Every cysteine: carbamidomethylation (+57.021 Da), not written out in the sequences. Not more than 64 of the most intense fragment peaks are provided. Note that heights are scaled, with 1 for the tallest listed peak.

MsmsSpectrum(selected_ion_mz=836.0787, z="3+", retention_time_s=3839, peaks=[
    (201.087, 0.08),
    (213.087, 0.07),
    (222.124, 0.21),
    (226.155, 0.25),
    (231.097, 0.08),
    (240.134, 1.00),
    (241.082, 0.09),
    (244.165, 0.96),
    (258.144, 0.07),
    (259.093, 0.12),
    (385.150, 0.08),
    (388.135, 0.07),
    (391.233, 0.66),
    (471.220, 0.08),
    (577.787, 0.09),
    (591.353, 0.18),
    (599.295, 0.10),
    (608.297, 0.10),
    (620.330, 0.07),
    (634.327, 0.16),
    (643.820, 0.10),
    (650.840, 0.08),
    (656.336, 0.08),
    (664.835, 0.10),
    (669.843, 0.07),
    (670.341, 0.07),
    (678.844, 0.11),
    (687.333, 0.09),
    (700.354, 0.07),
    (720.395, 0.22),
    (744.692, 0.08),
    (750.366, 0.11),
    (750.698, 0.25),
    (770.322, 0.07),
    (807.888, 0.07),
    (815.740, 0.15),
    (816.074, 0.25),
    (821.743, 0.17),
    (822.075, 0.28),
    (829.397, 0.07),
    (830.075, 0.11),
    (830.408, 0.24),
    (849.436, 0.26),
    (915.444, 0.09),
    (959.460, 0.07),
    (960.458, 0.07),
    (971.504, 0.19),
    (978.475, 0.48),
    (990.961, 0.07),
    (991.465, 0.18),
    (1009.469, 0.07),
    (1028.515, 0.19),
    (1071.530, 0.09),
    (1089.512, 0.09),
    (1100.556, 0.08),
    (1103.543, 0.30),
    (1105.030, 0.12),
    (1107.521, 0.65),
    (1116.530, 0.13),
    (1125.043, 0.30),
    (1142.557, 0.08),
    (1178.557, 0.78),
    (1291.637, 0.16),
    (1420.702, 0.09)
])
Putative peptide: (carb)-EKPKSDKTEEIAEEEETVFPK (fair, 80%); else EKPK(carb)SDKTEEIAEEEETVFPK (speculative, 15%); else EKPKSDK(carb)TEEIAEEEETVFPK (speculative, 5%)
Localization is not certain.
From protein: Nucleolar RNA helicase 2 (DDX21, Q9NR30)
Annotated peaks (first sequence): 201.087 internal AE, 213.087 internal TE-H2O, 226.155 y2-H2O, 231.097 internal TE, 241.082 internal EE-H2O, 244.165 y2, 259.093 internal EE, 388.135 internal EEE, 391.233 y3, 591.353 y5, 599.295 b10-H2O^2+, 608.297 b10^2+, 664.835 b11^2+, 700.354 b12^2+, 720.395 y6, 829.397 b14^2+, 830.075 prec-H2O^3+, 830.408 prec-NH3^3+, 849.436 y7, 960.458 y8-H2O, 978.475 y8, 990.961 y17^2+, 1089.512 y9-H2O, 1103.543 y19^2+, 1107.521 y9, 1178.557 y10, 1291.637 y11, 1420.702 y12

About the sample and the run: Biological source: Homo sapiens. Experimental condition: strain: LoVo. Peptides were produced with trypsin as the protease. The fragmentation method was HCD.